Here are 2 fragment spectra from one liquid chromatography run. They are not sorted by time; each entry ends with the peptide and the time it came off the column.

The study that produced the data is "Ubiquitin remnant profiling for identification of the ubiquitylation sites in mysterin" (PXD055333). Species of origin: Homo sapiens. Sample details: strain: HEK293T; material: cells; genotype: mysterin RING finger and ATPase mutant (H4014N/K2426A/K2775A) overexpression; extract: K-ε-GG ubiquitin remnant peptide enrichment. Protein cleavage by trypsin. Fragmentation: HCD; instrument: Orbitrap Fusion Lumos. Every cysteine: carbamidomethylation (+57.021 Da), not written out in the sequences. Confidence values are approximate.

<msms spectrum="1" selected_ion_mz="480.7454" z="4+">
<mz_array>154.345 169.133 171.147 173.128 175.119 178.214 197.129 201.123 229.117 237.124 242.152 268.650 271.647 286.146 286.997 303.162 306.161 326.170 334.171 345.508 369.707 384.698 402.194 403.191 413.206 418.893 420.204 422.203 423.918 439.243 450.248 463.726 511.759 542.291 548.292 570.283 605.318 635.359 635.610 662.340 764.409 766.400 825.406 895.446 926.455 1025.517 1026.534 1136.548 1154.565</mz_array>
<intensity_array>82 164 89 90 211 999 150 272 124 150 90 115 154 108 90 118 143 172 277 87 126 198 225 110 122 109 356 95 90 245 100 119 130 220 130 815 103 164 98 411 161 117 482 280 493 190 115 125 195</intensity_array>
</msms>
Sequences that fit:
1) MNRPAPVEVTYK[GG]NMR - 0.99
Fragment matches:
175.119  y1
306.161  y2
420.204  y3
662.340  y4
825.406  y5
413.206  y5 2+
926.455  y6
463.726  y6 2+
1025.517  y7
1154.565  y8
402.194  b3
570.283  b5
334.171  b6 2+
766.400  b7
895.446  b8
1136.548  y8-H2O
542.291  a5
169.133  int. PV-CO
173.128  int. VT-CO
197.129  int. PV
201.123  int. VT
229.117  int. VE
326.170  int. PVE
439.243  int. NRPA
RT (min): 49.5

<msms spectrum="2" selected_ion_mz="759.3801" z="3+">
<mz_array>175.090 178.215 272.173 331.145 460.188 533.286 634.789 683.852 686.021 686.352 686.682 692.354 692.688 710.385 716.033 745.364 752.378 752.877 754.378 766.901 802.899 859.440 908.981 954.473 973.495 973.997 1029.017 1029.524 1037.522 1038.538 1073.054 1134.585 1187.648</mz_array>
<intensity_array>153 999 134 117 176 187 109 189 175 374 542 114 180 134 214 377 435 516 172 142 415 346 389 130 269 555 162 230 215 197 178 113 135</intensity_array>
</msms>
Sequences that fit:
1) MAQEVLTHLK[GG]EHPDAWTR - 0.99
Fragment matches:
533.286  y4
745.364  y6
683.852  y10 2+
752.378  y11 2+
802.899  y12 2+
859.440  y13 2+
908.981  y14 2+
973.495  y15 2+
1037.522  y16 2+
1073.054  y17 2+
331.145  b3
460.188  b4
1029.017  y16-NH3 2+
175.090  a2
752.877  y11 2+ iso1
973.997  y15 2+ iso1
1029.524  y16-NH3 2+ iso1
RT (min): 62.4